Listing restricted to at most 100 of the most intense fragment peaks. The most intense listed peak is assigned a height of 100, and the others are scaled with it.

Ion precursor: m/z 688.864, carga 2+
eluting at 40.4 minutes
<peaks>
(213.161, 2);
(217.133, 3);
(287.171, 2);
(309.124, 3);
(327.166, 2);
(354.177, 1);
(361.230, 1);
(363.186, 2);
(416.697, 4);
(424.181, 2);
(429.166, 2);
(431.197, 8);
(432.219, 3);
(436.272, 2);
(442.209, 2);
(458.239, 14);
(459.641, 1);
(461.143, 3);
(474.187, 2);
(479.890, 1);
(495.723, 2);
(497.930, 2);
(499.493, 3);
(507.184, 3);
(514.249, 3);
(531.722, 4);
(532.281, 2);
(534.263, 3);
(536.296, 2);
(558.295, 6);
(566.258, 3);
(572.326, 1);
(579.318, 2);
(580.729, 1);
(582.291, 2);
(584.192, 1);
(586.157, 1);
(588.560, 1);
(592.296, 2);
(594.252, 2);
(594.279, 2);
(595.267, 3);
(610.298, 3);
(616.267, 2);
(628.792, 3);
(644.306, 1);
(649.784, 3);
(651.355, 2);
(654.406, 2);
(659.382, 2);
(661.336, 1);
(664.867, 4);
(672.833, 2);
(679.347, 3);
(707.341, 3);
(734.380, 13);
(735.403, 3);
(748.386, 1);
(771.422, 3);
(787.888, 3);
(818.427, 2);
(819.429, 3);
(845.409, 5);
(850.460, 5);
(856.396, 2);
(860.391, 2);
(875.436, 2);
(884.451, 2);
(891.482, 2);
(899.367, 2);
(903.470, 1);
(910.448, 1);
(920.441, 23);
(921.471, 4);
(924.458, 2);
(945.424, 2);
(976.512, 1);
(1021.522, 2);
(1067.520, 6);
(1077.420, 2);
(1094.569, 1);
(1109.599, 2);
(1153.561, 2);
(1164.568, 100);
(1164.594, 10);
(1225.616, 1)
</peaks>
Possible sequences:
1) LVPFGEYLPADR (very strong)
Explained intensity: 51%; Backbone bonds with an ion: 6 of 11; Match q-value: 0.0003; From protein: Apolipoprotein N-acyltransferase (lnt, Q9AC16); Location: 346-357; Organism: Caulobacter vibrioides
Marked peaks:
458.24 y4
734.38 y6
432.22 y7++
920.44 y8
1067.52 y9
534.26 y9++
1164.57 y10
213.16 b2
845.41 y7-H2O
431.20 int(PFGE)
707.34 int(PFGEYL)

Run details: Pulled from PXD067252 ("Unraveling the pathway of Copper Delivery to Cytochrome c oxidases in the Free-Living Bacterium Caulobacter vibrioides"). Origin (species): Caulobacter vibrioides NA1000. The sample: strain: NA1000; material: whole cells. Protein digestion was performed with trypsin. Acquired on timsTOF Pro.